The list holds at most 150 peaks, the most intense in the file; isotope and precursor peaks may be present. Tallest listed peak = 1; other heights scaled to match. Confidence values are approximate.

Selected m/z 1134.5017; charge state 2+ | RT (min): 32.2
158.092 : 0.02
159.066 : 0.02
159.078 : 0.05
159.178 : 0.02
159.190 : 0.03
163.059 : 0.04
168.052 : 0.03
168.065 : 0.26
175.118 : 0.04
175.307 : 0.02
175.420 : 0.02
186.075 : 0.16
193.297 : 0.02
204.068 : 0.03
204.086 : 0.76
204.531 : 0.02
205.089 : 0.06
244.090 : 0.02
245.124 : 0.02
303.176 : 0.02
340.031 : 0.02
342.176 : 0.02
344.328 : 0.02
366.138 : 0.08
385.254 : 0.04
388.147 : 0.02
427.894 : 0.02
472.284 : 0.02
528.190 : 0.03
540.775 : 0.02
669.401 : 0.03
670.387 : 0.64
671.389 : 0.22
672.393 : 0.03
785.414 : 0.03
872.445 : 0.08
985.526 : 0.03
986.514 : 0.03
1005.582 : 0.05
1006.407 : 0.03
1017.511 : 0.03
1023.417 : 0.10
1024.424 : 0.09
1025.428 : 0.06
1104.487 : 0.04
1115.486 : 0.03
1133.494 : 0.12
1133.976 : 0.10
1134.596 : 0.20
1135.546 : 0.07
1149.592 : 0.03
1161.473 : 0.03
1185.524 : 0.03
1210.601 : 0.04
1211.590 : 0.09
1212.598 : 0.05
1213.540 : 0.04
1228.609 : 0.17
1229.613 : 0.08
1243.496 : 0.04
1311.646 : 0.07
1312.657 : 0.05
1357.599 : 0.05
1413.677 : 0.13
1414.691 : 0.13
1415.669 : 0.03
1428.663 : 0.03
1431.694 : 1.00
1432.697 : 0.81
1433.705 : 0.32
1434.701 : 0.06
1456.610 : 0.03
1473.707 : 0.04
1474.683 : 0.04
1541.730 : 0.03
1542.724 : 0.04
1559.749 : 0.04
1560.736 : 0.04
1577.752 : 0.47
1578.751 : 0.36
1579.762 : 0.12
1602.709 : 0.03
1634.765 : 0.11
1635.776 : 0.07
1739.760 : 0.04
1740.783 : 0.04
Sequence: EN[Glycan:HexNAc2Hex3Fuc1]ISDPTSPLR with an M+1 precursor
Certainty: 90%
Mods: an N-glycan of composition HexNAc2Hex3Fuc1 on N2; Calculated mass: 2265.9847 Da; Matched intensity: 70%; From protein: Immunoglobulin J chain (JCHAIN, P01591); Taxon: Homo sapiens; Residues the ladder does not order: E1-N2, P6-T7, P9-L10
Identified fragments: y1-NH3 at 158.092; HexNAc-2H2O at 168.065; y1 at 175.118; HexNAc-H2O at 186.075; HexNAc at 204.086; HexNAc iso1 at 205.089; b2 at 244.090; HexHexNAc at 366.138; y3 at 385.254; y4 at 472.284; Hex2HexNAc at 528.190; y6 at 670.387; y6 iso1 at 671.389; y6 iso2 at 672.393; y7 at 785.414; y8 at 872.445; y9 at 985.526; Y0 at 1228.609; Y0 iso1 at 1229.613; Y1 at 1431.694; Y1 iso1 at 1432.697; Y1 iso2 at 1433.705; Y1 iso3 at 1434.701; Y1+Fuc at 1577.752; Y1+Fuc iso1 at 1578.751; Y1+Fuc iso2 at 1579.762; Y2 at 1634.765; Y2 iso1 at 1635.776

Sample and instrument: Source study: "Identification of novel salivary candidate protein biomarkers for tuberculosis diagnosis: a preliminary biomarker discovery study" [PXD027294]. Taxonomy: Homo sapiens. Sample details: material: saliva. Peptides were produced with trypsin as the protease. The mass spectrometer used was Q Exactive, with HCD as the fragmentation method.